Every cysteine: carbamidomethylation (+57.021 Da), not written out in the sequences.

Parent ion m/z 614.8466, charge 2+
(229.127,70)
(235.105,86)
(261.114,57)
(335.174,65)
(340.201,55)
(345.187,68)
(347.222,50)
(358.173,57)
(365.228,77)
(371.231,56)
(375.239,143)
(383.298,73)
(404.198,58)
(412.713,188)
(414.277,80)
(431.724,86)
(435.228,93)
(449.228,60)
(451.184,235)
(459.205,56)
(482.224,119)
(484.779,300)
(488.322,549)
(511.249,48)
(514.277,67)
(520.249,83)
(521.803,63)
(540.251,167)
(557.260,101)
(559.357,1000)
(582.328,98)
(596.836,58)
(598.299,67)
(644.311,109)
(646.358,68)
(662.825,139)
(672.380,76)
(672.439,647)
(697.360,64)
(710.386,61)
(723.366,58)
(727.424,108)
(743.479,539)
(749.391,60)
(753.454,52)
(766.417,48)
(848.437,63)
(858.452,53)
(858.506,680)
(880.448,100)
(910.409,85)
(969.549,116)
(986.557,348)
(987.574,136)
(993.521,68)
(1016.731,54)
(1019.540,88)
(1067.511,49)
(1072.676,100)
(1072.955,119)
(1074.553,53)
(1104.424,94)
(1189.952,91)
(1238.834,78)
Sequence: ELQDALALISR (prob. 99%)
Calculated monoisotopic mass: 1227.6823 Da; Explained intensity: 51%; Bonds covered: 7 of 10; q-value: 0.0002
Ions assigned: 375.239: y3; 484.779: y9-18^2+; 488.322: y4; 557.260: b5; 559.357: y5; 672.439: y6; 723.366: b7-18; 743.479: y7; 858.506: y8; 969.549: y9-17; 986.557: y9

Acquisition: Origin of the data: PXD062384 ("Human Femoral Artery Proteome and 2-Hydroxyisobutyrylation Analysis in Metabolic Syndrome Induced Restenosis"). The sample is from Homo sapiens. Proteins were subjected to digestion with trypsin. Analysis was carried out on timsTOF Pro. Fragments with a clear isotope pattern were recalculated as singly charged ions.